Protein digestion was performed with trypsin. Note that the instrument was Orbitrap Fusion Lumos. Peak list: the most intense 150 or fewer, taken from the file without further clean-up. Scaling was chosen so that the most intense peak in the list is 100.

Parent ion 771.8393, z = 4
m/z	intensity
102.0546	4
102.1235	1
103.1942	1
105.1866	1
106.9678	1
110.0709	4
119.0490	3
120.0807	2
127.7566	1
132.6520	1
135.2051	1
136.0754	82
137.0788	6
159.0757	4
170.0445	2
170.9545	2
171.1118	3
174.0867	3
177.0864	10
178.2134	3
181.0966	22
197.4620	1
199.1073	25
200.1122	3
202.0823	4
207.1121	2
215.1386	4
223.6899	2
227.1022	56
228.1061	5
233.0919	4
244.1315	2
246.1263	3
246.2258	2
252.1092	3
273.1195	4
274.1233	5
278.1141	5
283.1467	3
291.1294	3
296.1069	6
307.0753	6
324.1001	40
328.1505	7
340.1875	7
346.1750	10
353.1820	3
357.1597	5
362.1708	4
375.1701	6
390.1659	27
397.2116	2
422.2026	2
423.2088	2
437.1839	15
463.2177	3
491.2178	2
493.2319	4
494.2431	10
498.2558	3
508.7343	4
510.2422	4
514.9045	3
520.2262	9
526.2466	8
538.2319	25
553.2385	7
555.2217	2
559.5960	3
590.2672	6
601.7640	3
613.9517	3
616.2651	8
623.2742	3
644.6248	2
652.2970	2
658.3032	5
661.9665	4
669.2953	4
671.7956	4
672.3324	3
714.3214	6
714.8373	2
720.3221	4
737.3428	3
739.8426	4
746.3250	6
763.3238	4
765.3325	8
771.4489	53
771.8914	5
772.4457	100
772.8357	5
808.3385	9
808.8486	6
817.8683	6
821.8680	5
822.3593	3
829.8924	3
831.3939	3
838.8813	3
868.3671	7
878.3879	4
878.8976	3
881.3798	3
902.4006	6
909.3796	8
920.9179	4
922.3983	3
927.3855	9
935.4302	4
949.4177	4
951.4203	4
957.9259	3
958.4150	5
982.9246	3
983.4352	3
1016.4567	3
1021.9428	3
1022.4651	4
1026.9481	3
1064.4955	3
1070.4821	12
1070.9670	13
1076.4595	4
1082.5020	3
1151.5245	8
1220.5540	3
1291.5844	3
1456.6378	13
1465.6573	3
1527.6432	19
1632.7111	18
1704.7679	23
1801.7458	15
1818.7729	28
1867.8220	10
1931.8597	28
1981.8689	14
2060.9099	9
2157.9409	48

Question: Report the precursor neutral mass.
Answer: Result 3083.328 Da; calc: (m/z − 1.00728) × 4.

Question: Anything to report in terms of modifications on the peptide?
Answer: Modified: yes (carbamidomethylation on C2).

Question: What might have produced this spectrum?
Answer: YC[Carbamidomethyl]LTPEYPELGEPAHNHHAHNYYNSA
Assignment confidence: 0.99

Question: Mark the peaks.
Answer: y2 177.0864; y3 291.1294; y7 868.3671; y9 1076.4595; y14 1632.7111; y15++ 881.3798; y16 1818.7729; y17 1931.8597; y17+++ 644.6248; y18 2060.9099; y19 2157.9409; b2 324.1001; b3 437.1839; b4 538.2319; b7 927.3855; y2-H2O 159.0757; y3-H2O 273.1195; y14-NH3++ 808.3385; y16-NH3 1801.7458; y17-NH3++ 957.9259; y18-H2O++ 1021.9428; y19-H2O++ 1070.4821; y19-NH3++ 1070.9670; b4-H2O 520.2262; b6-H2O 746.3250; b7-H2O 909.3796; a2 296.1069; int. LG 171.1118; int. NS-CO 174.0867; int. TP-H2O 181.0966; int. TP 199.1073; int. NS 202.0823; int. LT 215.1386; int. PE 227.1022; int. C[Carbamidomethyl]L-CO 246.1263; int. HN 252.1092; int. C[Carbamidomethyl]L 274.1233; int. NY 278.1141; int. TPE 328.1505; int. PEL 340.1875; int. C[Carbamidomethyl]LT-H2O 357.1597; int. C[Carbamidomethyl]LT 375.1701; int. PEY 390.1659; int. PELG 397.2116; int. NYYN 555.2217; int. PEYPE 616.2651; Imm-E 102.0546; Imm-H 110.0709; Imm-Y 136.0754; Imm-Y isotope 137.0788; int. TP isotope 200.1122; int. PE isotope 228.1061

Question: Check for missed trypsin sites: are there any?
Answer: It has none.

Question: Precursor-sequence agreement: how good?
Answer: Calculated m/z: 771.8387; error: +0.8 ppm.

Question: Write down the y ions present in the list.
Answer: y2, y3, y7, y9, y14, y15, y16, y17, y18 and y19.